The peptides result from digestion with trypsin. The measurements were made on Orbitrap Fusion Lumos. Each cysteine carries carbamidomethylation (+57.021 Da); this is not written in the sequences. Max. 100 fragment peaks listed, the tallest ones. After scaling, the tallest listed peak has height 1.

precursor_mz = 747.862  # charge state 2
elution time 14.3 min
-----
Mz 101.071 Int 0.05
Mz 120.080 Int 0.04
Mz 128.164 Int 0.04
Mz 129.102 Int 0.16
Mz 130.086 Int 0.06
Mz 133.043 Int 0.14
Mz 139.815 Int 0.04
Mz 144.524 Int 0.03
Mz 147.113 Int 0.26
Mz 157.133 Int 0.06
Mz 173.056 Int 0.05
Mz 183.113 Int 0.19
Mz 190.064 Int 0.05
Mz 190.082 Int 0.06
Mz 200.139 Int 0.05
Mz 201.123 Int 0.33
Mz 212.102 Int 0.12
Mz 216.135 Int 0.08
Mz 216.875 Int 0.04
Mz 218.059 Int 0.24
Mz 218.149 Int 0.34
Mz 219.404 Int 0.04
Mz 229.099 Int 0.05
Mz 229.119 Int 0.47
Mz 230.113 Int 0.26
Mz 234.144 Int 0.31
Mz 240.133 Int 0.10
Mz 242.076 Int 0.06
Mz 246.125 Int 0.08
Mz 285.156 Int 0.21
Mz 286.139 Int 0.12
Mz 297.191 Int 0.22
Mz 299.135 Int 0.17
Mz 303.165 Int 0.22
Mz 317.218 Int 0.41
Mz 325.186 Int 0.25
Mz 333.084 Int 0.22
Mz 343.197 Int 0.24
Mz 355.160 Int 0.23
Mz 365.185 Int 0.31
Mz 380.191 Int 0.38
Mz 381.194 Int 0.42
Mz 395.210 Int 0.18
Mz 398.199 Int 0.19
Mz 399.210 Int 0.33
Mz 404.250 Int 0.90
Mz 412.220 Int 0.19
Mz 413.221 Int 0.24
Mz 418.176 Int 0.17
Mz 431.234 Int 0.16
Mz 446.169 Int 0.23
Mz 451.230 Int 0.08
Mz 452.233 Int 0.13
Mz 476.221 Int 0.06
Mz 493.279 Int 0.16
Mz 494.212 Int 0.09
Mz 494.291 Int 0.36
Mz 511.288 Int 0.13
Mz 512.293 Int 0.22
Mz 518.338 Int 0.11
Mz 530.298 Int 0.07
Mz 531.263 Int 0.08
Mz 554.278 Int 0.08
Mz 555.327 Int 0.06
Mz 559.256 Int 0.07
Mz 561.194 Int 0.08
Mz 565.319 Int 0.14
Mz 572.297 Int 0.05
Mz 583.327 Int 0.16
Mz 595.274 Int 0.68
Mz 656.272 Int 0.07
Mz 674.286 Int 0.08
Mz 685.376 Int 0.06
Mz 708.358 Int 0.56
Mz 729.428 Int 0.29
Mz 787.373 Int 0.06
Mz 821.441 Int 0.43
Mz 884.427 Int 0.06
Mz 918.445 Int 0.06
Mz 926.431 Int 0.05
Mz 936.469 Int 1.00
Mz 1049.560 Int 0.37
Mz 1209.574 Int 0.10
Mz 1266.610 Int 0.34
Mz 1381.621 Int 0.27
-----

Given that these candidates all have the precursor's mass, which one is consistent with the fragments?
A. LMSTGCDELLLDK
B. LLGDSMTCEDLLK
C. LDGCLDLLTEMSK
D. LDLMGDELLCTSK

C, i.e. LDGCLDLLTEMSK.

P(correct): 0.99
Peak identities:
y1 +K: 147.113
y2 +S: 234.144
y3 +M: 365.185
y5 +TE: 595.274
y6 +L: 708.358
y7 +L: 821.441
y8 +D: 936.469
y9 +L: 1049.560
y10 +C: 1209.574
y11 +G: 1266.610
y12 +D: 1381.621
b2 +LD: 229.119
b3 +G: 286.139
b4 +C: 446.169
b5 +L: 559.256
b6 +D: 674.286
b7 +L: 787.373
y1-H2O: 129.102
y1-NH3: 130.086
y2-H2O: 216.135
y4-H2O: 476.221
b6-H2O: 656.272
a2: 201.123
a4: 418.176
int. DGC: 333.084
imm C(cam): 133.043